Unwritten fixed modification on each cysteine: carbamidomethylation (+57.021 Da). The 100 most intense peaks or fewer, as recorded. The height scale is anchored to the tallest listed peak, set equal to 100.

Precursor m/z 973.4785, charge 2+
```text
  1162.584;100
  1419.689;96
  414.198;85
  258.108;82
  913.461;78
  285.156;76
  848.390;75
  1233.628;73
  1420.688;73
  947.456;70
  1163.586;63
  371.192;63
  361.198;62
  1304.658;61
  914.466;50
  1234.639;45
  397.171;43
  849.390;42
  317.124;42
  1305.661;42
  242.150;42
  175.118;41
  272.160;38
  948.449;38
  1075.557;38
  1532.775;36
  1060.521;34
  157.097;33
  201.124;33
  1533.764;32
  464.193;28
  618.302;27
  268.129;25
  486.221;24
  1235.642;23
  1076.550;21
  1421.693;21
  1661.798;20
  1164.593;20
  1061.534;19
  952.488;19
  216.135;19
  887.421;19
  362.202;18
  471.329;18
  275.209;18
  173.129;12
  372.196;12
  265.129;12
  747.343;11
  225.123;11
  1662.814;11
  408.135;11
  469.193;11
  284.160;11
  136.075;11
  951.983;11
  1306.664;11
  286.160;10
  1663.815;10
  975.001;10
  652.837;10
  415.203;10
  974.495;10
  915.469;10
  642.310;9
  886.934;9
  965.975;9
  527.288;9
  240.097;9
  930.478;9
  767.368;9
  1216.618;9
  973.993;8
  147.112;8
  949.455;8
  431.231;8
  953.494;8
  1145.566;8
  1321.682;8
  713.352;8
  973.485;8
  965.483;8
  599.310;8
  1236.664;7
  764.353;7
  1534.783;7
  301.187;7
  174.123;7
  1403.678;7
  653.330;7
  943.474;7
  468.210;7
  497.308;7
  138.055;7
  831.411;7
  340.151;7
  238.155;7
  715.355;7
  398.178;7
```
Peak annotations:
- 175.12: y1
- 361.20: y2
- 618.30: y4
- 747.34: y5
- 848.39: y6
- 947.46: y7
- 1075.56: y8
- 1162.58: y9
- 1233.63: y10
- 1304.66: y11
- 652.84: y11^2
- 1419.69: y12
- 1532.78: y13
- 1661.80: y14
- 831.41: y14^2
- 157.10: b1
- 285.16: b2
- 414.20: b3
- 527.29: b4
- 642.31: b5
- 713.35: b6
- 1145.57: y9-NH3
- 886.93: y15-NH3^2
- 268.13: b2-NH3
- 397.17: b3-NH3
- 767.37: b7-NH3
- 973.49: prec^2
- 173.13: int(VT-CO)
- 201.12: int(VT)
- 216.14: int(SK)
- 240.10: int(QE-H2O)
- 258.11: int(QE)
- 371.19: int(QEL)
- 486.22: int(QELD)
- 286.16: b2 13C
- 362.20: y2 13C
- 372.20: int(QEL) 13C
- 398.18: b3-NH3 13C
- 415.20: b3 13C
- 849.39: y6 13C
- 973.99: prec^2 13C
- 974.50: prec^2 13C2
- 975.00: prec^2 13C3
- 1163.59: y9 13C
- 1164.59: y9 13C2
- 1234.64: y10 13C
- 1235.64: y10 13C2
- 1305.66: y11 13C
- 1306.66: y11 13C2
- 1420.69: y12 13C
- 1421.69: y12 13C2
- 1662.81: y14 13C
- 1663.82: y14 13C2
Assignment: [+43.0058]-LQELDAASKVTEQEWR - fairly high, 90%
Chemical formula: C83H132N24O30
Precursor mass error: -6.0 ppm
Share of listed intensity explained: 69%
Bonds covered: 14 of 15
Protein: Clathrin light chain B (CLTB, P09497)
Species: Homo sapiens
Order not shown by the fragments: Q13-E14

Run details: The sample analysed here came from Homo sapiens. Conditions of this sample: material: lung tissue; clinical group: lung squamous cell carcinoma tumor; method: label-free LC-MS/MS, Q Exactive, basic reversed-phase fractionation; fraction: bRPLC fraction 01. The peptides come from proteins digested with trypsin. Fragmentation technique: HCD.